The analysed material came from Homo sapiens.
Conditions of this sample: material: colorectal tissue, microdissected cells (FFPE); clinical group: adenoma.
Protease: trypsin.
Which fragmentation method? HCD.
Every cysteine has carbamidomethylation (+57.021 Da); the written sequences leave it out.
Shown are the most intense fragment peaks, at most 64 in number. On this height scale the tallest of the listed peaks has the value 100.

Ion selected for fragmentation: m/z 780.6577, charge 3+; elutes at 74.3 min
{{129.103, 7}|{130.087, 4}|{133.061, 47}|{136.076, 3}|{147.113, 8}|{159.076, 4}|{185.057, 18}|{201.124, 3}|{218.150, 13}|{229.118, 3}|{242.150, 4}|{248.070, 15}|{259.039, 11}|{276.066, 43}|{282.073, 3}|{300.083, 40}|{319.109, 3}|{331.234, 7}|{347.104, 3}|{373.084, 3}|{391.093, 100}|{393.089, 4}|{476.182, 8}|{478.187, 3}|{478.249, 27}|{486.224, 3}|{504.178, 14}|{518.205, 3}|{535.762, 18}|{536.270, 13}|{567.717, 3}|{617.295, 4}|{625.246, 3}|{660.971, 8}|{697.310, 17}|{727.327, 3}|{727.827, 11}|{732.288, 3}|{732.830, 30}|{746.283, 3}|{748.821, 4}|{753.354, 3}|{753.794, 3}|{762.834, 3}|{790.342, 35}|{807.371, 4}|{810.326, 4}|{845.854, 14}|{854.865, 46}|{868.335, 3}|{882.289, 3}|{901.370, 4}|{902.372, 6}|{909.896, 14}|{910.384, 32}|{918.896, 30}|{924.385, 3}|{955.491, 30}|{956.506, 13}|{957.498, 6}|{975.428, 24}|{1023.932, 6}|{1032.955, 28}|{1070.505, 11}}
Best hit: DCDLQEDACYN[+0.9840]CGRGGHIAK
Reliability: 99%
Formula: C92H142N30O36S3
Monoisotopic mass: 2338.9365 Da
Mass error: +6.3 ppm
Matched intensity: 70%
Bonds covered: 13 of 19
Protein match: CCHC-type zinc finger nucleic acid binding protein (CNBP, P62633)
Position in protein: 66-85
Organism: Homo sapiens
Order not fixed by the main ion series: D1-C2, C12-H17
Labelled peaks: 391.093 = b3 | 854.865 = y15(2+) | 276.066 = b2 | 790.342 = y14(2+) | 910.384 = y16-17(2+) | 918.896 = y16(2+) | 732.830 = y13(2+) | 955.491 = y9 | 1032.955 = y18(2+) | 478.249 = y9(2+) | 975.428 = y17(2+) | 535.762 = y10(2+) | 697.310 = y12(2+) | 248.070 = a2 | 909.896 = y16-18(2+) | 845.854 = y15-18(2+) | 504.178 = b4 | 218.150 = y2 | 147.113 = y1 | 476.182 = a4 | 129.103 = y1-18 | 331.234 = y3 | 1023.932 = y18-18(2+) | 130.087 = y1-17 | 617.295 = y11(2+) | 242.150 = int(LQ) | 373.084 = b3-18 | 201.124 = y2-17 | 486.224 = int(DLQE) | 347.104 = int(DAC) | 229.118 = int(DL) | 136.076 = immonium Y